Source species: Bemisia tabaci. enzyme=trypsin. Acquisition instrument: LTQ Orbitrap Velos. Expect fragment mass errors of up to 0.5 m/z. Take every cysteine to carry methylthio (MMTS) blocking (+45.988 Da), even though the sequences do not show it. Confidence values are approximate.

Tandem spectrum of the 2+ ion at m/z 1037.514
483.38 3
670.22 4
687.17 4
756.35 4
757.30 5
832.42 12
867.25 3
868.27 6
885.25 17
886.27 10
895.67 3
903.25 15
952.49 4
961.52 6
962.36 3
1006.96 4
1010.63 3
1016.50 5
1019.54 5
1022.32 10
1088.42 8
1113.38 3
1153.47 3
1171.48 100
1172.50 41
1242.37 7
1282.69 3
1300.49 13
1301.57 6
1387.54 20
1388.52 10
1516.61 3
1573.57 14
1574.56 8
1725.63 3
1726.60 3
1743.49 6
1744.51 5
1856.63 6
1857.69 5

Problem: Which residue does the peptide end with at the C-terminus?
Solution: K, that is, lysine.

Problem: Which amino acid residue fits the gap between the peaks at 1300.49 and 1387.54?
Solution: Observed difference: 87.05. Matching residue: serine (S). Residue mass: 87.03.

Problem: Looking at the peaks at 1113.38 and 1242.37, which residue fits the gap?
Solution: The observed gap, 128.99, agrees with the residue mass of glutamate (E), 129.04.

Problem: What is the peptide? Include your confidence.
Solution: AVNSEGESEPLETDTAIIAK 0.99

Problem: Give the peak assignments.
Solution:
b7-NH3 670.22
b7 687.17
b8-NH3 757.30
y8 832.42
b9-H2O 885.25
b9 903.25
y18++ 952.49
y9 961.52
y9 isotope 962.36
b11 1113.38
y11-H2O 1153.47
y11 1171.48
y11 isotope 1172.50
b12 1242.37
y12 1300.49
y12 isotope 1301.57
y13 1387.54
y13 isotope 1388.52
y14 1516.61
y15 1573.57
y15 isotope 1574.56
b17-H2O 1725.63
b17 1743.49
b17 isotope 1744.51
b18 1856.63
b18 isotope 1857.69

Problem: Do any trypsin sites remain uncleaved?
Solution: No missed sites.

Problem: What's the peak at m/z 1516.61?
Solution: The peak at m/z 1516.61 is the ion y14, which here means the last 14 residues (ESEPLETDTAIIAK), charge 1+.

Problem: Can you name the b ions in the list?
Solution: b7, b9, b11, b12, b17 and b18.